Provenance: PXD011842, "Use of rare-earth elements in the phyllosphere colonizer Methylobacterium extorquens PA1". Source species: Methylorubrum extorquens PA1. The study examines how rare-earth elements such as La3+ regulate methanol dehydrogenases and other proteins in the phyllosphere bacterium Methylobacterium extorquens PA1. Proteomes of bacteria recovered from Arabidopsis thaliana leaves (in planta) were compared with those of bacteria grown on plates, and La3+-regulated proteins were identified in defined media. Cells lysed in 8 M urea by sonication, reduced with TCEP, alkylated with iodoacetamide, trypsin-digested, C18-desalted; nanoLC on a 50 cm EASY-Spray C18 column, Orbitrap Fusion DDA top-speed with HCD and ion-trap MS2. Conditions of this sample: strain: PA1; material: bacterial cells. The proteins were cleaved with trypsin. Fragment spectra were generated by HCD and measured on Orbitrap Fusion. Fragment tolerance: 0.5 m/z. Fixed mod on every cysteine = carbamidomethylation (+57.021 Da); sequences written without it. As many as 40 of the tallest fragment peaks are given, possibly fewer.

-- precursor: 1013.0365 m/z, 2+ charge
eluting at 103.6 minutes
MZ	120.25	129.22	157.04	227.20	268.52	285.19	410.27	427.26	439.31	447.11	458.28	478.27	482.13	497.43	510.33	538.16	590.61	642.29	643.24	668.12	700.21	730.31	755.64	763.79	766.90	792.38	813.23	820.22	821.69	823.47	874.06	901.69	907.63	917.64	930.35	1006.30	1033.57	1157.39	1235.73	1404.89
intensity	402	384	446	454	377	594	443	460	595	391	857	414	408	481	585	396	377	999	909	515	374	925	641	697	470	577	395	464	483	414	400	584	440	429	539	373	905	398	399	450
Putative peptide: GVQPLLDAVVDYLPSPADR, fairly high
Modified residues: none | Calculated monoisotopic mass: 2024.0579 Da | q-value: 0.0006 | Source protein: Elongation factor G (fusA, A9W4P8) | Location: 267-285 | Neutral mass: 2024.058 Da | Stretches of unproven order: G1-V2, P4-V10, D11-L13, P14-S15, P16-R19
Peaks accounted for: 129.22 a2 | 157.04 b2 | 285.19 b3 | 458.28 y4 | 478.27 b5-NH3 | 642.29 y6 | 1033.57 y9